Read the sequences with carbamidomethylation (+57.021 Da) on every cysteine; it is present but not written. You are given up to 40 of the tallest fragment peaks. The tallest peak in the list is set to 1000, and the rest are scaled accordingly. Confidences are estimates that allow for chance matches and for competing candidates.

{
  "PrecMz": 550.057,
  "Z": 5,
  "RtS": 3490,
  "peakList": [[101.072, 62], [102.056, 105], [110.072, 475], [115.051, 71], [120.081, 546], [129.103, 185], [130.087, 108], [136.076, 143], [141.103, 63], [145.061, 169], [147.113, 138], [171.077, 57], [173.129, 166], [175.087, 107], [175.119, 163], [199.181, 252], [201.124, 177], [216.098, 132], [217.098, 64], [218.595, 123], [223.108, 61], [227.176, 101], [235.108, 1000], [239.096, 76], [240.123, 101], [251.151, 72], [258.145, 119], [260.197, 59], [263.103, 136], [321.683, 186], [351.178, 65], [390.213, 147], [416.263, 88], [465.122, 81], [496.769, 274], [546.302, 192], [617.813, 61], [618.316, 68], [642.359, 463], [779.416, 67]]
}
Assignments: 175.119 = y_1 +R, 416.263 = y_4 +AAV, 642.359 = y_6 +PE, 321.683 = y_6^2+, 779.416 = y_7 +H, 390.213 = y_7^2+, 496.769 = y_10^2+ +GGV, 546.302 = y_11^2+ +V, 263.103 = b_2 +DF, 235.108 = a_2, 115.051 = int. GG, 145.061 = int. SG, 216.098 = int. SGA, 351.178 = int. GGVH, 102.056 = imm(E), 110.072 = imm(H), 120.081 = imm(F)
Match: DFSGAAK[GG]SHFECGM[Oxidation]VGGVHPEAAVR [very likely]
PTMs: a diglycine remnant of ubiquitin on K7 and oxidation on M14 | Elemental formula: C116H176N36O38S2 | Monoisotopic mass: 2745.2388 Da | Matched intensity: 64% | Protein match: Ciliogenesis and planar polarity effector 1 (CPLANE1, Q9H799) | Precursor neutral mass: 2745.249 Da | Residues whose order the peaks leave open: D1-F2, S3-M14, G16-V18, P20-E21, A22-V24

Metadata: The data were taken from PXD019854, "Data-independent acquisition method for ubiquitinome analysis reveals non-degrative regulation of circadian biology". Source species: Homo sapiens. Sample conditions: strain: U2OS; material: cells; treatment: MG132 (proteasome inhibitor); dose: 10 µM; time: 4 h; medium: DMEM with 10% fetal bovine serum; extract: diGly (K-ε-GG) antibody enrichment; fraction: pool P1. Proteins were subjected to digestion with trypsin. Recorded with HCD fragmentation (instrument: Q Exactive).